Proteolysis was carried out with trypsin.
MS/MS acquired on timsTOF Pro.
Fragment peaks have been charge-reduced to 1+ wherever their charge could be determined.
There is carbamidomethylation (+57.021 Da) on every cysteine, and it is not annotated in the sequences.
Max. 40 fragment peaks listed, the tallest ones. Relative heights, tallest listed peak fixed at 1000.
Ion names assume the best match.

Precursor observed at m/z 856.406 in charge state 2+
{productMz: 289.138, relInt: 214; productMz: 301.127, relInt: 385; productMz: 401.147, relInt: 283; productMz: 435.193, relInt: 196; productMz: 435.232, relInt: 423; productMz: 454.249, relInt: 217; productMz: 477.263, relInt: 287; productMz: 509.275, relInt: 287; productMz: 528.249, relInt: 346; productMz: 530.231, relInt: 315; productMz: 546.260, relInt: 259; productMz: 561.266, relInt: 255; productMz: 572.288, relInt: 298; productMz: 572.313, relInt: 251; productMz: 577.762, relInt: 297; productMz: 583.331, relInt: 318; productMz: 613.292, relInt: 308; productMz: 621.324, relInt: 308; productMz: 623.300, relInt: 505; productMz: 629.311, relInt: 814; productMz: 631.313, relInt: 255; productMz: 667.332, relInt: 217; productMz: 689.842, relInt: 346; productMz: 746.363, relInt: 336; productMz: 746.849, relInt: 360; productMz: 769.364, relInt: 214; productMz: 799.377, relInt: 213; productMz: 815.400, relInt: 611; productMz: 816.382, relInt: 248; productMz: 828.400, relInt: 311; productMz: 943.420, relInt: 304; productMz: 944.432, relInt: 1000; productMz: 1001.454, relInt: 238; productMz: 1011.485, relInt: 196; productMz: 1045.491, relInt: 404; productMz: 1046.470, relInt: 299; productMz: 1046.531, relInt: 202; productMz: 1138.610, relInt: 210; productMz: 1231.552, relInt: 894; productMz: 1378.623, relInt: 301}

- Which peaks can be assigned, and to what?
  - y3, 435.232
- y4, 572.288
- y5, 629.311
- y6, 815.400
- y7, 944.432
- y8, 1045.491
- y9, 1231.552
- y10, 1378.623
- y11²⁺, 746.363
- b5, 667.332
- int HY, 301.127

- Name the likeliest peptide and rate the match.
  GYLFWTEWGHYPR
Posterior probability: 99%

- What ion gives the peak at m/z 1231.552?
  At m/z 1231.552: y9, corresponding to the last 9 residues (WTEWGHYPR), charge 1+.

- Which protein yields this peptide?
  Prolow-density lipoprotein receptor-related protein 1 (Lrp1, Q91ZX7), residues 2021 to 2033.